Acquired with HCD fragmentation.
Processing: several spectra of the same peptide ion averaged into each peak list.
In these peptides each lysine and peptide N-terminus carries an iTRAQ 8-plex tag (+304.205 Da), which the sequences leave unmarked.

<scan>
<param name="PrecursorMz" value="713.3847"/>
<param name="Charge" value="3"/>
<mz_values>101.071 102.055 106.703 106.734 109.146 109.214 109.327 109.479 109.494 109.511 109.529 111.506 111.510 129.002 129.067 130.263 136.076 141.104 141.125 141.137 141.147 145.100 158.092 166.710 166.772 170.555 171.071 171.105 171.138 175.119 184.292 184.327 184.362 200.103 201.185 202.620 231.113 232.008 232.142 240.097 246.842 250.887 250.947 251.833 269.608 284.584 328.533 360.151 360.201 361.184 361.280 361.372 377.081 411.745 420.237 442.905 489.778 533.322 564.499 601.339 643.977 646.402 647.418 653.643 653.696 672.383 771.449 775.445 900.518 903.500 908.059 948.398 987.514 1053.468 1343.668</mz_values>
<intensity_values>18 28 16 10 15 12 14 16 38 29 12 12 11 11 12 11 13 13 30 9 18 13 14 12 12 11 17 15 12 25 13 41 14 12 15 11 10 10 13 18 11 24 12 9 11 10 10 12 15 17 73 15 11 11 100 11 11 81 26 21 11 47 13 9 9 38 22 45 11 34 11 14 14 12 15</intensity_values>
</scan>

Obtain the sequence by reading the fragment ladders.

The 3+ precursor ion, m/z 713.3847, has neutral mass 2137.132 Da.

The y ions, taken from the C-terminus, build up from water plus a proton (19.018):
y1 175.119: +156.101 = R
y2 232.142: +57.023 = G
y3 360.201: +128.059 = Q
y5 601.339: +241.138 = possibly L/I + Q (order not shown)
y6 672.383: +71.044 = A
y7 771.449: +99.066 = V
y9 987.514: +216.065 = possibly D + T, or E + S (order not shown)
From the final y ion to the full peptide (MH+): 1150.63 = a gap that this step does not resolve

b fragments, read from the N-terminus, starting with one proton (1.007):
b1 420.237: +419.230 = D with the terminal +304.21
b2 533.322: +113.085 = L/I
b3 646.402: +113.080 = L/I
b4 775.445: +129.043 = E
b5 903.500: +128.055 = Q

Given the precursor mass, the b ion at 903.500 and the y ion at 987.514 break bonds that are 248.13 apart: possibly F + T (order not shown)

Partial sequence: DLLEQ(248.13 Da)(216.065 Da)VA(241.138 Da)QGR. Leu and Ile weigh the same, so both are written L.

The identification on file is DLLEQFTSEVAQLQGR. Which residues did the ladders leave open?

FT accounts for the 248.13 gap (calc. 248.116).
SE accounts for the 216.065 gap (calc. 216.075).
QL accounts for the 241.138 gap (calc. 241.143).
Calculated mass 2137.132 Da; observed 2137.132 Da.

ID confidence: 99%
Fragment ions: {"101.071": "imm Q", "102.055": "imm E", "158.092": "y1-NH3+", "175.119": "y1+", "232.142": "y2+", "360.201": "y3+", "420.237": "b1+", "533.322": "b2+", "601.339": "y5+", "646.402": "b3+", "672.383": "y6+", "771.449": "y7+", "775.445": "b4+", "903.500": "b5+", "987.514": "y9+"}